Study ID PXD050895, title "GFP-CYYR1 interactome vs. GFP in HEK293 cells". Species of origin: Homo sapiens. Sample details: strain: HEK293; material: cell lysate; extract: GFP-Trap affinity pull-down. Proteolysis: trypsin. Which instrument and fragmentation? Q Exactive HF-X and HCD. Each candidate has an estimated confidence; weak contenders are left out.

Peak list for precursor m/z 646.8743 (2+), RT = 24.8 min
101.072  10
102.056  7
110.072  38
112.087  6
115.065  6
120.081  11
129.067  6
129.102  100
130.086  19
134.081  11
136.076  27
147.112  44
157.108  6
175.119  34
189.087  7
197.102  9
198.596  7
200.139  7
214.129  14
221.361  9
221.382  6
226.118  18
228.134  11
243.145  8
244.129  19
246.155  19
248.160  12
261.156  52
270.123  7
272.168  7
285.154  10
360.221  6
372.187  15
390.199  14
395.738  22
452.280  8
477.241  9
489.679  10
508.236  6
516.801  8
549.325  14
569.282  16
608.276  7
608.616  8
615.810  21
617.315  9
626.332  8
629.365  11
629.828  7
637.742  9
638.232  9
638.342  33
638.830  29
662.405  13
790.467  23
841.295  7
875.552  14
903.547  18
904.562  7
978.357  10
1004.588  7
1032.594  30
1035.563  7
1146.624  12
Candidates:
1. GRHVVLGAIENK (prob. 99%)
Modifications: none | Formula: C56H97N19O16 | Precursor mass error: -1.6 ppm | Intensity explained: 53% | Backbone bonds with an ion: 8 of 11 | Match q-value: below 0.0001 | Organism: Homo sapiens | Neutral mass: 1291.734 Da | Order not shown by the fragments: G1-R2, H3-V5
Fragment annotation: [(102.056, "imm. E"), (110.072, "imm. H"), (112.087, "imm. R-NH3"), (129.102, "y1-H2O"), (130.086, "y1-NH3"), (147.112, "y1"), (197.102, "b2-NH3"), (214.129, "b2"), (243.145, "y2-H2O"), (244.129, "y2-NH3"), (261.156, "y2"), (360.221, "b7^2+"), (372.187, "y3-H2O"), (390.199, "y3"), (395.738, "b8^2+"), (452.280, "b9^2+"), (516.801, "b10^2+"), (549.325, "b5"), (662.405, "b6"), (790.467, "b8"), (875.552, "a9"), (903.547, "b9"), (1032.594, "b10"), (1146.624, "b11")]